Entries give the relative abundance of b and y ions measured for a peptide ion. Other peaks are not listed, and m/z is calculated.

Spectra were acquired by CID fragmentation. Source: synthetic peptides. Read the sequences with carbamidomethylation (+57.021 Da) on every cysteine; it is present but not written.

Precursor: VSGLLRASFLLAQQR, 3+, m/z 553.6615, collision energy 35
(175.119 3) "y(1)"
(187.108 4) "b(2)"
(216.122 2) "y(3)(2+)"
(244.129 3) "b(3)"
(251.640 4) "y(4)(2+)"
(303.178 14) "y(2)"
(308.182 16) "y(5)(2+)"
(349.221 1) "b(7)(2+)"
(357.213 4) "b(4)"
(364.724 11) "y(6)(2+)"
(392.737 5) "b(8)(2+)"
(431.236 44) "y(3)"
(438.259 5) "y(7)(2+)"
(466.272 14) "b(9)(2+)"
(470.297 4) "b(5)"
(481.775 4) "y(8)(2+)"
(502.273 95) "y(4)"
(517.293 4) "y(9)(2+)"
(522.814 42) "b(10)(2+)"
(579.356 76) "b(11)(2+)"
(595.344 7) "y(10)(2+)"
(615.357 100) "y(5)"
(626.398 4) "b(6)"
(651.886 25) "y(11)(2+)"
(678.904 14) "b(13)(2+)"
(697.436 3) "b(7)"
(708.428 12) "y(12)(2+)"
(728.441 17) "y(6)"
(736.938 38) "y(13)(2+)"
(742.933 12) "b(14)(2+)"
(780.454 33) "y(14)(2+)"
(784.468 4) "b(8)"
(875.510 4) "y(7)"
(931.536 11) "b(9)"
(1044.620 14) "b(10)"
(1157.704 2) "b(11)"

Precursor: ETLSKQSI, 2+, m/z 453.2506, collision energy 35
(132.102 15) "y(1)"
(219.134 59) "y(2)"
(231.098 15) "b(2)"
(280.158 19) "b(5)(2+)"
(338.205 44) "y(6)(2+)"
(344.182 7) "b(3)"
(347.193 26) "y(3)"
(387.703 7) "b(7)(2+)"
(431.214 7) "b(4)"
(475.287 67) "y(4)"
(562.320 100) "y(5)"
(675.404 44) "y(6)"
(687.367 7) "b(6)"
(774.399 15) "b(7)"

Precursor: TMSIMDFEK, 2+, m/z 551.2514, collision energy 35
(233.095 21) "b(2)"
(320.127 4) "b(3)"
(423.224 3) "y(3)"
(433.212 2) "b(4)"
(500.728 2) "y(8)(2+)"
(538.251 6) "y(4)"
(669.291 18) "y(5)"
(679.279 1) "b(6)"
(782.375 10) "y(6)"
(869.407 100) "y(7)"
(955.390 2) "b(8)"